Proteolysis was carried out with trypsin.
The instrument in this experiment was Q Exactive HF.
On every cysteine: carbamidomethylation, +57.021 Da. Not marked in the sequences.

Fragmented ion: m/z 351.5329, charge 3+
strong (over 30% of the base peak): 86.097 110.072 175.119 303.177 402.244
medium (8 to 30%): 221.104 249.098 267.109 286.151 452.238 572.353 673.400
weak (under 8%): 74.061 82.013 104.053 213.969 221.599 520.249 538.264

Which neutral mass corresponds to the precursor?
1051.577 Da [(m/z − 1.00728) × 3].

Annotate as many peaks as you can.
{"175.12": "y1", "303.18": "y2", "402.24": "y3", "572.35": "y5", "673.40": "y6", "538.26": "b5", "286.15": "y2-NH3", "520.25": "b5-H2O", "249.10": "internal EH-H2O", "267.11": "internal EH", "74.06": "imm T", "86.10": "imm L/I", "110.07": "imm H"}

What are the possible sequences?
LEHTGLVQR, firm, 99%

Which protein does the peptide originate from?
GntR family transcriptional regulator (PWF71_02420, A0AAJ6AP43, Microbacterium maritypicum), residues 56 to 64.